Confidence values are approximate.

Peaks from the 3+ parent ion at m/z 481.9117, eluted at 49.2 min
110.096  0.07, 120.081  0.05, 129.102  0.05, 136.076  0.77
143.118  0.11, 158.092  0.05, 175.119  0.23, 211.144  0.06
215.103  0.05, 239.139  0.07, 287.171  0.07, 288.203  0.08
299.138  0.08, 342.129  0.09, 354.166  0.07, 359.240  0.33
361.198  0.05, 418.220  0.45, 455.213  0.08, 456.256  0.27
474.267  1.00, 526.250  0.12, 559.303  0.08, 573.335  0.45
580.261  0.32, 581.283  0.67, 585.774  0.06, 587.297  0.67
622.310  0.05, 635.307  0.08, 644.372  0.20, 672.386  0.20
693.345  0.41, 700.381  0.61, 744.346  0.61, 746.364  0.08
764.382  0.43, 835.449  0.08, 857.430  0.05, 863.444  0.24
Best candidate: [Carbamidomethyl]-RLEMIYYGWR
Estimated confidence: 0.45
Runners-up: RLE[Carbamidomethyl]MIYYGWR, 0.25
Measured neutral mass: 1442.713 Da
Peak labels, taking the likeliest candidate: imm. Y at 136.076; y1-NH3 at 158.092; y1 at 175.119; y2 at 361.198; y3 at 418.220; b3 at 456.256; a4 at 559.303; y4 at 581.283; b4 at 587.297; b9++ at 635.307; a5 at 672.386; b5 at 700.381; y5 at 744.346; a6 at 835.449; y6 at 857.430; b6 at 863.444

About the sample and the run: This one is from Caenorhabditis elegans. Sample details: treatment: BS3 cross-linking; dose: 0.5 mM BS3; extract: in-gel trypsin digest of cross-linked bands. Proteins were cut into peptides with trypsin. Instrument of acquisition: Orbitrap Ascend.